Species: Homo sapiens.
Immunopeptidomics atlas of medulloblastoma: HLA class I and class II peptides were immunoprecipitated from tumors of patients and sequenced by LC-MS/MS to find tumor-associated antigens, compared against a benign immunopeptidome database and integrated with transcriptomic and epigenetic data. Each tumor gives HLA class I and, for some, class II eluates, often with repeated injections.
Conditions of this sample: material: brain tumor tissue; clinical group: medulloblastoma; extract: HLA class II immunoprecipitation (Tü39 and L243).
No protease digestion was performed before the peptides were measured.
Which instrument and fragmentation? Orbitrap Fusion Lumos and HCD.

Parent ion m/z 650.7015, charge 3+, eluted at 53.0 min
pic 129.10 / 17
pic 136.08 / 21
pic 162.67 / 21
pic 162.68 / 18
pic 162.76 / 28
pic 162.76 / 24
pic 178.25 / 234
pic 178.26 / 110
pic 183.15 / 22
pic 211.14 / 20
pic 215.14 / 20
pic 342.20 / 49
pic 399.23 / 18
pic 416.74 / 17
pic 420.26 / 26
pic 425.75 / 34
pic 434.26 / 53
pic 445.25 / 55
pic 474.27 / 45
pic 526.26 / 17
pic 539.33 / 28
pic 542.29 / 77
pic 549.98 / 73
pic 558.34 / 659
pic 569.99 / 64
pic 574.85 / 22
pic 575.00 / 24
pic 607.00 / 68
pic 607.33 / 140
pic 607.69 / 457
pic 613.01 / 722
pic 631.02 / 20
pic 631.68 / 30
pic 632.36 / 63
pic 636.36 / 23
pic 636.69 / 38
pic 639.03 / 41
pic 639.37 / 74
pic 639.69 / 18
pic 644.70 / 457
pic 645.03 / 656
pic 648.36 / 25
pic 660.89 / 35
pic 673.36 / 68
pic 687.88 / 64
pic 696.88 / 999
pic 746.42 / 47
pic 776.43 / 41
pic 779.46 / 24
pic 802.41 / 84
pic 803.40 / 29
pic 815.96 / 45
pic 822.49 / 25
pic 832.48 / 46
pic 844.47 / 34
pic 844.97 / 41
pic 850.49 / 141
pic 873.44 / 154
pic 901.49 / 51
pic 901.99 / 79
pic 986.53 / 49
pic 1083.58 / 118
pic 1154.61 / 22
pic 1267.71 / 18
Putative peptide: ELRQRLAPLAEDVRGNL [high, 99%]
Theoretical neutral mass: 1949.0807 Da; Matched intensity: 71%; Bond coverage: 12 of 16; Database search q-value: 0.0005; Protein: Apolipoprotein A-IV (APOA4, P06727); Position in protein: 262-278; Species: Homo sapiens; Residues the ladder does not order: Q4-R5, R14-L17
Assignments: 183.15 PL-CO internal | 211.14 PL internal | 215.14 a2 | 342.20 b5++ | 399.23 b3 | 425.75 b7-NH3++ | 434.26 b7++ | 474.27 b8-NH3++ | 539.33 b9++ | 542.29 y10++ | 558.34 y5 | 569.99 y15+++ | 574.85 b10++ | 607.69 y16+++ | 639.37 b11++ | 644.70 precursor-H2O+++ | 645.03 precursor-NH3+++ | 673.36 y6 | 687.88 b12-H2O++ | 696.88 b12++ | 746.42 b13++ | 776.43 y14++ | 779.46 b6-NH3 | 802.41 y7 | 815.96 b14-NH3++ | 844.47 b15-NH3++ | 844.97 b15-NH3++ iso1 | 850.49 b7-NH3 | 873.44 y8 | 901.49 b16-NH3++ | 901.99 b16-NH3++ iso1 | 986.53 y9 | 1083.58 y10 | 1154.61 y11 | 1267.71 y12